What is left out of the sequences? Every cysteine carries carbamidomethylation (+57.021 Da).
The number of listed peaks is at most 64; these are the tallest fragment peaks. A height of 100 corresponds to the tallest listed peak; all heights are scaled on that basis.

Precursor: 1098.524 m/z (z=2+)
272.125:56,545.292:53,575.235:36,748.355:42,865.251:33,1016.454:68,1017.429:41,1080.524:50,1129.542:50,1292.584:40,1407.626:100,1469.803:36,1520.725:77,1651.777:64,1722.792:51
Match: STTLAAMIDYINANETSHIM, 0.90
Elemental formula: C93H150N24O33S2
Calculated monoisotopic mass: 2195.0239 Da
Explained intensity: 70%
Taxon: Myxococcus xanthus
Specificity: one end was not made by the enzyme
Stretches of unproven order: S1-A5, N12-M20
Fragment assignments: y9 (1016.454), y10 (1129.542), y11 (1292.584), y12 (1407.626), y13 (1520.725), y14 (1651.777), y15 (1722.792), b6 (545.292), b3-H2O (272.125)

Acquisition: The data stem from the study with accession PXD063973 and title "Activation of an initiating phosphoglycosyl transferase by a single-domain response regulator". Organism: Myxococcus xanthus DK 1622. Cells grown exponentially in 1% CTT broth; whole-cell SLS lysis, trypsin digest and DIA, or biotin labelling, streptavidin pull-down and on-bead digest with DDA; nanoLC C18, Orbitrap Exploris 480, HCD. Experimental condition: strain: DK1622 background; material: cells. Peptides were produced with trypsin as the protease. MS2 spectra: HCD, acquired on Orbitrap Exploris 480.